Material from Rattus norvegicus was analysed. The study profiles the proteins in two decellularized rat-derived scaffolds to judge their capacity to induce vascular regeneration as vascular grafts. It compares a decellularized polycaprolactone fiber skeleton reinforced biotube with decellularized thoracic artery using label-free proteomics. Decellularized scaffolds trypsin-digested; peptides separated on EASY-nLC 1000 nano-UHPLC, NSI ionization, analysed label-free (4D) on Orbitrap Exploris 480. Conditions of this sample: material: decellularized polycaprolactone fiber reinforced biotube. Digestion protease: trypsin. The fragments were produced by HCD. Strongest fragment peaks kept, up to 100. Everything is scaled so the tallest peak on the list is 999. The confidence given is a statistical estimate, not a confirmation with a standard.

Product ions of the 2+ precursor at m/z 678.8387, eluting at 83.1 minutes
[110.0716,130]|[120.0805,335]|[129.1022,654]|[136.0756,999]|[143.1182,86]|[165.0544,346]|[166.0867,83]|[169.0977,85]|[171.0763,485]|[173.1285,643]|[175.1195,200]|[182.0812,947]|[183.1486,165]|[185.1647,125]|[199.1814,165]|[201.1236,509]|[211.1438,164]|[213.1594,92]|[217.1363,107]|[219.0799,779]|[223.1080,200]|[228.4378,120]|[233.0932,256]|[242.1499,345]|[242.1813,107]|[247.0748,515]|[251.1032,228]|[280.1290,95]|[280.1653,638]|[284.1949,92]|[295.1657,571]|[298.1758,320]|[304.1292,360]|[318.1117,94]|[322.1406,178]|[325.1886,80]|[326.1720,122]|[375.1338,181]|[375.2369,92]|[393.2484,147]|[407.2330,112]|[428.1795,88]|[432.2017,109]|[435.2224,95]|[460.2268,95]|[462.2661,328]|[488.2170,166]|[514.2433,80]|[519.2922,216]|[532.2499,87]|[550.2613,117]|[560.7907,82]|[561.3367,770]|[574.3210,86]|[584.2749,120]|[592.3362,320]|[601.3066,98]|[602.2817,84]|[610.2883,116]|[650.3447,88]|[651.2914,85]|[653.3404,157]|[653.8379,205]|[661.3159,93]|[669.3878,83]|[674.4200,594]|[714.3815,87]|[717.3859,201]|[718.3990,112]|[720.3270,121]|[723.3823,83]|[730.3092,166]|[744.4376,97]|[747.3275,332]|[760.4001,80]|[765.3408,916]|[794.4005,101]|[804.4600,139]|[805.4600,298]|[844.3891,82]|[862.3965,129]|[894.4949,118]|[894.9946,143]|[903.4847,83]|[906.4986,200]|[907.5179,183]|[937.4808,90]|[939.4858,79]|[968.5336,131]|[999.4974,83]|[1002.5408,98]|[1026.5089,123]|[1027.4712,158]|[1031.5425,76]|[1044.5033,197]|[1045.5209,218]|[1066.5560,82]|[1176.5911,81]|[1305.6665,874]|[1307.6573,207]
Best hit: YSALDTNPLSLY - 99%
Calculated monoisotopic mass: 1355.6609 Da | Cleavages seen: 7 of 11 | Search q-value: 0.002 | Observed mass: 1355.663 Da | Cleavage: one end was not made by the enzyme | Order taken from the database: Y1-S2, D5-N7, L9-S10
Fragment ions:
m/z 182.0812: y1+
m/z 295.1657: y2+
m/z 592.3362: y5+
m/z 251.1032: b2+
m/z 322.1406: b3+
m/z 435.2224: b4+
m/z 765.3408: b7+
m/z 862.3965: b8+
m/z 574.3210: y5-H2O+
m/z 1176.5911: y11-NH3+
m/z 233.0932: b2-H2O+
m/z 304.1292: b3-H2O+
m/z 747.3275: b7-H2O+
m/z 844.3891: b8-H2O+
m/z 1044.5033: b10-H2O+
m/z 223.1080: a2+
m/z 407.2330: a4+
m/z 280.1653: PLS-H2O internal
m/z 298.1758: PLS internal
m/z 325.1886: NPL internal
m/z 428.1795: DTNP internal
m/z 136.0756: imm. Y